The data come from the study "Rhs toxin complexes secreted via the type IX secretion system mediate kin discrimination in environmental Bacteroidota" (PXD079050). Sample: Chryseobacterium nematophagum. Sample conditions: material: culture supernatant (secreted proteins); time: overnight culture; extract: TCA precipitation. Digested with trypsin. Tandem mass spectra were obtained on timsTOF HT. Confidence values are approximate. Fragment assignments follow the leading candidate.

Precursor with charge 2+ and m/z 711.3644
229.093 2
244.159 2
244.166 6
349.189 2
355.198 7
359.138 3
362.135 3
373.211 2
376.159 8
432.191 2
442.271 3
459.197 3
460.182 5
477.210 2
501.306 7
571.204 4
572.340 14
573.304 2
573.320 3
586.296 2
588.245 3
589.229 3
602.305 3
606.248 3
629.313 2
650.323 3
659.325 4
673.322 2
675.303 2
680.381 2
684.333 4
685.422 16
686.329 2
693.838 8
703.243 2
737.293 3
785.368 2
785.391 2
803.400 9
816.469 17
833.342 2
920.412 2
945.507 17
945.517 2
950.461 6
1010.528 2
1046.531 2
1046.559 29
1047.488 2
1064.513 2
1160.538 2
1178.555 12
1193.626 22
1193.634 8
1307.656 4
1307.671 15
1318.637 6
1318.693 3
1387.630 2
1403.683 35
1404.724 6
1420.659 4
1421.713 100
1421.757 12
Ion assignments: 244.17 [y2 +PK], 373.21 [y3 +E], 501.31 [y4 +K], 572.34 [y5 +A], 685.42 [y6 +I], 816.47 [y7 +M], 945.51 [y8 +Q[Deamidated]], 1046.56 [y9 +T], 1193.63 [y10 +F], 1307.67 [y11 +N], 229.09 [b2 +NN], 376.16 [b3 +F], 477.21 [b4 +T], 606.25 [b5 +Q[Deamidated]], 737.29 [b6 +M], 1178.56 [b10], 355.20 [y3-H2O], 359.14 [b3-NH3], 459.20 [b4-H2O], 460.18 [b4-NH3], 588.25 [b5-H2O], 589.23 [b5-NH3], 833.34 [b7-NH3], 1160.54 [b10-H2O], 1421.71 [precursor]
Assignment: NNFTQ[Deamidated]MIAKEPK
P(correct): 99%
PTMs: deamidation on Q5 | Formula: C62H100N16O20S | Bonds covered: 10 of 11 | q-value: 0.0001 | Source protein: Tetratricopeptide repeat protein (D1632_17585, A0A3M7L824) | Protein positions: 47-58 | Species: Chryseobacterium nematophagum | Precursor neutral mass: 1420.714 Da